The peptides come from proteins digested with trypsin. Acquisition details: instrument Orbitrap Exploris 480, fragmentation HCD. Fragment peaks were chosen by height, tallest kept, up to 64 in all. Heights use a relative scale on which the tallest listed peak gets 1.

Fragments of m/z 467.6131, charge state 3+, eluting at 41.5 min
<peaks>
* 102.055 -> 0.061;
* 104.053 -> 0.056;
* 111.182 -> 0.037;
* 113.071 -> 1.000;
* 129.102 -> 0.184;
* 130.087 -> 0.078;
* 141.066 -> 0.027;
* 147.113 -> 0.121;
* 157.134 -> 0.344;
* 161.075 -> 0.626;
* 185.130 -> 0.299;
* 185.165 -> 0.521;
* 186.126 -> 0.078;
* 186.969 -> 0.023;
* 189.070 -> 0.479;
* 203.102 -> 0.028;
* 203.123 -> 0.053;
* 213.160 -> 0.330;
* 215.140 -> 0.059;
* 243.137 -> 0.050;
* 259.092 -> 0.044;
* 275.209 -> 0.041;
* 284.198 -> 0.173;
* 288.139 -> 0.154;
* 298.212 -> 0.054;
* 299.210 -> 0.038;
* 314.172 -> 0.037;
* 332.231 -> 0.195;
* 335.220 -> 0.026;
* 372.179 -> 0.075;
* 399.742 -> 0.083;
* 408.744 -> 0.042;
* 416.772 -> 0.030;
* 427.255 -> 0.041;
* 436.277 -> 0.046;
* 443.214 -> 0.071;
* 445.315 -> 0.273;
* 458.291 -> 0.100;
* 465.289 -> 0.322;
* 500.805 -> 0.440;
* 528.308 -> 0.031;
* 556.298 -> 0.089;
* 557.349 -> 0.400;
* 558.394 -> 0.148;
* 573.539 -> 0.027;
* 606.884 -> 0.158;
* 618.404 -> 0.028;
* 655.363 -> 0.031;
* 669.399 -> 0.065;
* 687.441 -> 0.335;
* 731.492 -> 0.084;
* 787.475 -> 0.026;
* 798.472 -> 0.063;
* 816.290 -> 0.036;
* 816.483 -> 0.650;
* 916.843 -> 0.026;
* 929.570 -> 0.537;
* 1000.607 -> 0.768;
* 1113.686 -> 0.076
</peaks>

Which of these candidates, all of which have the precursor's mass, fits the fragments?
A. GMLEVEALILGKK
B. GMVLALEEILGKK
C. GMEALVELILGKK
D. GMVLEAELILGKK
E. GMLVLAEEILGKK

B, GMVLALEEILGKK. Matched b and y fragment ions: 8 for A, 17 for B, 7 for C, 13 for D and 12 for E.

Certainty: near certain, 99%
Interpreted peaks: imm. E at 102.06; imm. M at 104.05; y1-18 at 129.10; y1-17 at 130.09; y1 at 147.11; int LA-28 at 157.13; a2 at 161.08; int LA at 185.13; int VL-28 at 185.17; int GK at 186.13; b2 at 189.07; int VL at 213.16; int LE-28 at 215.14; int LE at 243.14; int EE at 259.09; y2 at 275.21; int VLA at 284.20; b3 at 288.14; int LAL at 298.21; int LGK at 299.21; int ALE at 314.17; y3 at 332.23; y6-18(2+) at 335.22; int LEE at 372.18; y7-18(2+) at 399.74; y7(2+) at 408.74; int LALE at 427.26; int ALEE at 443.21; y4 at 445.32; y8(2+) at 465.29; y9(2+) at 500.81; y10(2+) at 557.35; y5 at 558.39; y11(2+) at 606.88; y6 at 687.44; y7-18 at 798.47; y7 at 816.48; y8 at 929.57; y9 at 1000.61; y10 at 1113.69